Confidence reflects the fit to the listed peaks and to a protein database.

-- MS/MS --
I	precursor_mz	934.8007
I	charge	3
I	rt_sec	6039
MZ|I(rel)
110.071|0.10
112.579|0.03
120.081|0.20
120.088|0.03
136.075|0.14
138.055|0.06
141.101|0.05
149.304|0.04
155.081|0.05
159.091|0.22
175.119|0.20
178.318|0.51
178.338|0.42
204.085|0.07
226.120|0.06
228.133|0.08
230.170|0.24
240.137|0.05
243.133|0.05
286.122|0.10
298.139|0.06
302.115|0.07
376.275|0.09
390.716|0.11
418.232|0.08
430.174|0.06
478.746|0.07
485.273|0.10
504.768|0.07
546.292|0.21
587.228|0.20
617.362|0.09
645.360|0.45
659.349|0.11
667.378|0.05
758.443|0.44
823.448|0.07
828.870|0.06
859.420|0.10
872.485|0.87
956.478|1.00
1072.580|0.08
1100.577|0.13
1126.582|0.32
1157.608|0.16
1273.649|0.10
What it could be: {"(tmt)-GMQVINPMGWDAFGLPAENAAVER": "confident, 99%"}
Mods: a TMT 6/10/11-plex tag on the N-terminus
Elemental formula: C121[13C]4H193N32[15N]O36S2
Calculated mass: 2801.3832 Da
Error: -1.0 ppm
Share of listed intensity explained: 72%
Bond coverage: 13 of 23
Protein's organism: Homo sapiens
Measured neutral mass: 2801.380 Da
Stretches of unproven order: G1-M2, P7-M8, W10-A12, G14-L15, A17-E18, N19-E23
Fragment annotation: 120.081 F immonium, 159.091 W immonium, 175.119 y1+, 228.133 internal-QV, 230.170 intact tag, 286.122 internal-PMG, 298.139 internal-PAE, 302.115 internal-WD, 418.232 b2+, 430.174 internal-GWDA, 478.746 y9++, 546.292 b3+, 587.228 internal-PMGWD, 617.362 a4+, 645.360 b4+, 659.349 y6+, 758.443 b5+, 859.420 y8+, 872.485 b6+, 956.478 y9+, 1072.580 a8+, 1100.577 b8+, 1126.582 y11+, 1157.608 b9+, 1273.649 y12+

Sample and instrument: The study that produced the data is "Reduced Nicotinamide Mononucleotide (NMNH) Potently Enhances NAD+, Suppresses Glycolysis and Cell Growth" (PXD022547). Sample organism: Homo sapiens. Recorded for this sample: material: cultured cells. Protease for the digest: trypsin. Fragmentation by HCD; spectra measured on Orbitrap Fusion Lumos.